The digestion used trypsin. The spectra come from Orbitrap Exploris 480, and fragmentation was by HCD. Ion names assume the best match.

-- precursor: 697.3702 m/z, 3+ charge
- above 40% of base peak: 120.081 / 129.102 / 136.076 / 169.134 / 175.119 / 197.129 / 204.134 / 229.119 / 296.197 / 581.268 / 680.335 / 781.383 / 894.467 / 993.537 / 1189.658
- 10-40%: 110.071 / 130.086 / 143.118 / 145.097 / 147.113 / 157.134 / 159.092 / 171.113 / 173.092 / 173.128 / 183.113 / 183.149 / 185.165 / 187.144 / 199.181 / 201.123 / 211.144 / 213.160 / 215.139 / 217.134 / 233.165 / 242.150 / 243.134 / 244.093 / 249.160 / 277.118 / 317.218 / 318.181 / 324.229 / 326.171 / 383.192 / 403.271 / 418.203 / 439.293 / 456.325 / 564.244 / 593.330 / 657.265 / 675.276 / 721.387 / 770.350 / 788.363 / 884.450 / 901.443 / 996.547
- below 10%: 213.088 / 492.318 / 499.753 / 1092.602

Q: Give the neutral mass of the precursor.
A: 2089.089 Da, i.e. (m/z − 1.00728) × 3.

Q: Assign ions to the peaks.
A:
* 781.38 = y6
* 136.08 = imm Y
* 581.27 = y4
* 1189.66 = y10
* 894.47 = y7
* 993.54 = y8
* 175.12 = y1
* 680.34 = y5
* 296.20 = int(PVV)
* 788.36 = b8
* 901.44 = b9
* 675.28 = b7
* 324.23 = int(IIP)
* 173.09 = b2
* 770.35 = b8-18
* 657.27 = b7-18
* 145.10 = a2
* 418.20 = y3
* 564.24 = y4-17
* 1092.60 = y9

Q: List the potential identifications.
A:
1) TADQAGMIIPVVLTVYQDR (confidence 99%)

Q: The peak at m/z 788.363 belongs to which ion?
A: Peak at m/z 788.363, assigned b8: the first 8 residues (TADQAGMI), charge 1+.

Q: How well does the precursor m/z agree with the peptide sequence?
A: Calculated m/z 697.3699 implies an error of +0.5 ppm.